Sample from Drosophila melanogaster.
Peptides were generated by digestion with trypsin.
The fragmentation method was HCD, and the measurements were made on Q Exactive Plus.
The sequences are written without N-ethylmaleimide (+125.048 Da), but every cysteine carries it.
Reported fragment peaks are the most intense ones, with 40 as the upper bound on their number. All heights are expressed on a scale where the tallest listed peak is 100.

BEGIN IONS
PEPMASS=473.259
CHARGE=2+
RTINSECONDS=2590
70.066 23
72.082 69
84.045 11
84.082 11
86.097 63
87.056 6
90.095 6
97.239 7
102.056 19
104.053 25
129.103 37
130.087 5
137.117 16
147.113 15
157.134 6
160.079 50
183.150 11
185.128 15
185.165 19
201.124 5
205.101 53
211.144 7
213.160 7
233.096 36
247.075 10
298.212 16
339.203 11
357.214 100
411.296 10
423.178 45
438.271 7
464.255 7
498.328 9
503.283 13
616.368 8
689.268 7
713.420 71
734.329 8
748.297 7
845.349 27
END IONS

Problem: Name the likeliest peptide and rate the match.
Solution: MTPIQVEK
ID confidence: fairly high
Other candidates: none in contention

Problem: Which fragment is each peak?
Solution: y6++ 357.214 | y6 713.420 | V immonium 72.082 | L/I immonium 86.097 | a2 205.101 | y1-H2O 129.103 | b2 233.096 | M immonium 104.053 | P immonium 70.066 | E immonium 102.056 | y1 147.113 | y4 503.283 | int. PI-CO 183.150 | E-H2O immonium 84.045 | int. PIQ 339.203 | K-NH3 immonium 84.082 | y5 616.368 | int. PIQV 438.271 | int. PI 211.144 | precursor-H2O++ 464.255 | y1-NH3 130.087

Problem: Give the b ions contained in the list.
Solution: b2.

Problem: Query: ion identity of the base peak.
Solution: What appears at m/z 357.214 is y6++, namely the last 6 residues (PIQVEK), charge 2+.